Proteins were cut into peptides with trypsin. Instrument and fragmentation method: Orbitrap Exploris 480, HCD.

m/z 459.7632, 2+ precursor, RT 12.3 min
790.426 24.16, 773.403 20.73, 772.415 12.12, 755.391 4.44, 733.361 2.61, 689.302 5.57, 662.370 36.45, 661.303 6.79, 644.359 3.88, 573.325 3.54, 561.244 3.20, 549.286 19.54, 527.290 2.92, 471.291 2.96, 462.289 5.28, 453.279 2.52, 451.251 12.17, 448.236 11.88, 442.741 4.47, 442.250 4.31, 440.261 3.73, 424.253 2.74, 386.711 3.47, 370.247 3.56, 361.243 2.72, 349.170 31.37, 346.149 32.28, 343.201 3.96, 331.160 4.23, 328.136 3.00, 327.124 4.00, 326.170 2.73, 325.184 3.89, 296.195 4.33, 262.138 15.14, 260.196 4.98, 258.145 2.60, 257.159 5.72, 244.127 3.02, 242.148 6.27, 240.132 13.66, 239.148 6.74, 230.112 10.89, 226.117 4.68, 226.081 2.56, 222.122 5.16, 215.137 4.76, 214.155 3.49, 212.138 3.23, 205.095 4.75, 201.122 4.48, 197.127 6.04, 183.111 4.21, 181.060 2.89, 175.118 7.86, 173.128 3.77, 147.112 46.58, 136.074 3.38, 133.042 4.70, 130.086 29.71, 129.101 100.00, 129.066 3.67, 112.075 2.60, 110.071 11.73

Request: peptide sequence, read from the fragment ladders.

Since the precursor at m/z 459.7632 has charge 2+, its neutral mass is 917.512 Da.

Reading the y ions from the C-terminus, with water plus a proton (19.018) as the start:
y1 147.112: +128.094 = K
y2 262.138: +115.026 = D
y3 349.170: +87.032 = S
y4 448.236: +99.066 = V
y5 549.286: +101.050 = T
y6 662.370: +113.084 = L/I
y7 790.426: +128.056 = Q
Subtract the last y ion from the whole peptide (MH+): 128.09 = K

Take a proton (1.007) as the start and read the b series from the N-terminus:
b2 257.159: +256.152 = possibly K + Q
b3 370.247: +113.088 = L/I
b4 471.291: +101.044 = T
b? 772.415: +301.124 = possibly D + W
The last b ion falls 128.09 short of MH+ minus water, which corresponds to K

Spectrum assigned to KQLTVSDK (calc. 917.518 Da). The steps do not tell L from I, so the letters chosen there are not shown by the ladders.

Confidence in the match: 0.99
Assignments: 129.101 [y1-18] | 147.112 [y1] | 662.370 [y6] | 349.170 [y3] | 130.086 [y1-17] | 790.426 [y7] | 773.403 [y7-17] | 549.286 [y5] | 262.138 [y2] | 240.132 [b2-17] | 451.251 [precursor-17(2+)] | 772.415 [b7] | 448.236 [y4] | 239.148 [b2-18] | 242.148 [int. QL] | 197.127 [int. LT-18] | 257.159 [b2] | 215.137 [int. LT] | 201.122 [int. TV] | 755.391 [b7-17] | 331.160 [y3-18] | 183.111 [int. TV-18] | 644.359 [y6-18] | 173.128 [int. TV-28] | 370.247 [b3] | 214.155 [int. QL-28] | 386.711 [b7(2+)] | 244.127 [y2-18] | 471.291 [b4] | 453.279 [b4-18]